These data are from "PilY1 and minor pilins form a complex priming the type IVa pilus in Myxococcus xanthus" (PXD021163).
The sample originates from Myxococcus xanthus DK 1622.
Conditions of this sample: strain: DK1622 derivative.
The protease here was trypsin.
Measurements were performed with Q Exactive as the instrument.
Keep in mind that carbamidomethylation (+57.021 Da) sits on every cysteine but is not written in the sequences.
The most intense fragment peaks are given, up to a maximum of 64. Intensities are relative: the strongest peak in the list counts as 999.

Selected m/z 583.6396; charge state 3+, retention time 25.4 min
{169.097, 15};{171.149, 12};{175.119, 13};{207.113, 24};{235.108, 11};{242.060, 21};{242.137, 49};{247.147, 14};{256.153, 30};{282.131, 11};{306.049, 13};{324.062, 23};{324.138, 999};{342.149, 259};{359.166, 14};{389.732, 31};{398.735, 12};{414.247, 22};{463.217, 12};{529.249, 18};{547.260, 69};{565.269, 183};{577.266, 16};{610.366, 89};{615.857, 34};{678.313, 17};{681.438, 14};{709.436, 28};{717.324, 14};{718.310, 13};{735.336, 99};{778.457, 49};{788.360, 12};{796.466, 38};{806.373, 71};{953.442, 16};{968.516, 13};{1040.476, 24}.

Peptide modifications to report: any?
No.

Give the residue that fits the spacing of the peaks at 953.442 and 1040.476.
Delta = 87.034; match: serine (S) (residue mass 87.032).

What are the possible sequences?
1. RAVSPVVSFAGTNSNSR	99%

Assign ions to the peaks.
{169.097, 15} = ?;{171.149, 12} = ?;{175.119, 13} = y1;{207.113, 24} = ?;{235.108, 11} = ?;{242.060, 21} = ?;{242.137, 49} = ?;{247.147, 14} = b5-H2O 2+;{256.153, 30} = b5 2+;{282.131, 11} = ?;{306.049, 13} = ?;{324.062, 23} = ?;{324.138, 999} = ?;{342.149, 259} = ?;{359.166, 14} = y3-NH3;{389.732, 31} = b8-H2O 2+;{398.735, 12} = b8 2+;{414.247, 22} = b4;{463.217, 12} = ?;{529.249, 18} = ?;{547.260, 69} = ?;{565.269, 183} = ?;{577.266, 16} = y5;{610.366, 89} = b6;{615.857, 34} = ?;{678.313, 17} = y6;{681.438, 14} = a7;{709.436, 28} = b7;{717.324, 14} = y7-H2O;{718.310, 13} = y7-NH3;{735.336, 99} = y7;{778.457, 49} = b8-H2O;{788.360, 12} = y8-H2O;{796.466, 38} = b8;{806.373, 71} = y8;{953.442, 16} = y9;{968.516, 13} = ?;{1040.476, 24} = y10.

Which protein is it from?
Lipoprotein (MXAN_2710, Q1D8U6), residues 136 to 152.

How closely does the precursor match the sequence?
The m/z calculates to 583.6395, so the error is +0.2 ppm.